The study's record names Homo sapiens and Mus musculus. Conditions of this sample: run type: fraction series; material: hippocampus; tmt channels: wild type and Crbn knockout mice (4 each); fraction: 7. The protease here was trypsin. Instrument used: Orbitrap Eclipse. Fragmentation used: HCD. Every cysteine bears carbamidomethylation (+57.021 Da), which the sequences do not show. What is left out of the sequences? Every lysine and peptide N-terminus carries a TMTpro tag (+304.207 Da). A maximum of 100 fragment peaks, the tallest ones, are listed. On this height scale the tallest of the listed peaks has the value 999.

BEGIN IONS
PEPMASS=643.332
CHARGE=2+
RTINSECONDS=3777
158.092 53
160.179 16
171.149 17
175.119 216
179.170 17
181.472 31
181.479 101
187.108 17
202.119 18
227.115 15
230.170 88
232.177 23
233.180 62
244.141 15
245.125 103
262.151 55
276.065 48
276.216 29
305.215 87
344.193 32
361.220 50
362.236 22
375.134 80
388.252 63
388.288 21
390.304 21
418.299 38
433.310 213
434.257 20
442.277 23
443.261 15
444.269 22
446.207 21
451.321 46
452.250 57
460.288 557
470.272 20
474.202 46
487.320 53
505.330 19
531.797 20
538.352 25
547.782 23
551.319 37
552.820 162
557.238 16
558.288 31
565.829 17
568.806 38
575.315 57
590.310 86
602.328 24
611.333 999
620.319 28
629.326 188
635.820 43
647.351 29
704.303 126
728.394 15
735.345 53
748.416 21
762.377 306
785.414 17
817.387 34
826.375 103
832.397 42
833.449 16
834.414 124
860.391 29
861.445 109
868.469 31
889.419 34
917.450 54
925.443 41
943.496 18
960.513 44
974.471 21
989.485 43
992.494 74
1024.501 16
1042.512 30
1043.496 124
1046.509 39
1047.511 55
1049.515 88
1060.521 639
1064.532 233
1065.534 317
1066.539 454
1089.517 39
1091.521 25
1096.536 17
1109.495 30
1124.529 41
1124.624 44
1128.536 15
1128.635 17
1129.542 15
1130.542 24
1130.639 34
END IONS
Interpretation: M(ox)VCDVVSR, probability 99%
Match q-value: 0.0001
Stretches of unproven order: none
Ion assignments:
158.092 → y(1)-NH3
175.119 → y(1)
244.141 → y(2)-H2O
245.125 → y(2)-NH3
262.151 → y(2)
305.215 → tag ion
344.193 → y(3)-NH3
361.220 → y(3)
375.134 → internal VCD
442.277 → y(4)-H2O
443.261 → y(4)-NH3
452.250 → b(1)
460.288 → y(4)
474.202 → internal VCDV
487.320 → b(2)-CH4SO
551.319 → b(2)
558.288 → y(5)-NH3
575.315 → y(5)
611.333 → parent-CH4SO++
647.351 → b(3)-CH4SO
735.345 → y(6)
762.377 → b(4)-CH4SO
817.387 → y(7)-NH3
826.375 → b(4)
834.414 → y(7)
861.445 → b(5)-CH4SO
925.443 → b(5)
960.513 → b(6)-CH4SO